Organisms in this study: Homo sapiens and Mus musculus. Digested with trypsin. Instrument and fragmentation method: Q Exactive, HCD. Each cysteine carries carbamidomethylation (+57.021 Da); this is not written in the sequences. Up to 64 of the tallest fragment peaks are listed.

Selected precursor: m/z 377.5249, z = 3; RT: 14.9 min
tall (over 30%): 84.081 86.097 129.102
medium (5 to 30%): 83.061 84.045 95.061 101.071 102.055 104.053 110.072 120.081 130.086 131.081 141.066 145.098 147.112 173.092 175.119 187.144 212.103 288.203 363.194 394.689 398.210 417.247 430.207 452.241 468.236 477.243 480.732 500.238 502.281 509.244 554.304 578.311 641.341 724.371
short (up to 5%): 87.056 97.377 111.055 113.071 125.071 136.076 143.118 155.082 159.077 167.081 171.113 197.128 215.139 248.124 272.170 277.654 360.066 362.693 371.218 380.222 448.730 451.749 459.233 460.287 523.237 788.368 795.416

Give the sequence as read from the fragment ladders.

From precursor m/z 377.5249 and charge 3+, the neutral mass comes to 1129.553 Da.

y-ion ladder, read starting at the C-terminus, from H2O plus a proton (19.018):
y1 175.119: +156.101 = R
y2 288.203: +113.084 = L/I
y3 417.247: +129.044 = E
y4 554.304: +137.057 = H
y5 641.341: +87.037 = S
y6 788.368: +147.027 = M(+15.99)
What remains between the final y ion and the whole peptide (MH+)? 342.19 = a gap consistent with R + W

Sequence with mass gaps: {342.19}M(ox)SHELR. L is written for L/I.

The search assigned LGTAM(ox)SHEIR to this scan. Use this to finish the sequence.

LGTA accounts for the 342.19 gap (calc. 342.190).
The whole peptide comes to 1129.555 Da, against 1129.553 measured.

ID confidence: confident
Fragment annotation: 175.119 is y1; 288.203 is y2; 417.247 is y3; 554.304 is y4; 277.654 is y4^2; 641.341 is y5; 788.368 is y6; 394.689 is y6^2; 430.207 is y7^2; 480.732 is y8^2; 509.244 is y9^2; 171.113 is b2; 724.371 is y6-CH4SO; 362.693 is y6-CH4SO^2; 795.416 is y7-CH4SO; 398.210 is y7-CH4SO^2; 448.730 is y8-CH4SO^2; 477.243 is y9-CH4SO^2; 500.238 is y9-H2O^2; 143.118 is a2; 131.081 is int. GT-CO; 141.066 is int. GT-H2O; 145.098 is int. TA-CO; 155.082 is int. TA-H2O; 159.077 is int. GT; 173.092 is int. TA; 84.045 is imm(E-H2O); 86.097 is imm(L/I); 102.055 is imm(E); 104.053 is imm(M); 110.072 is imm(H)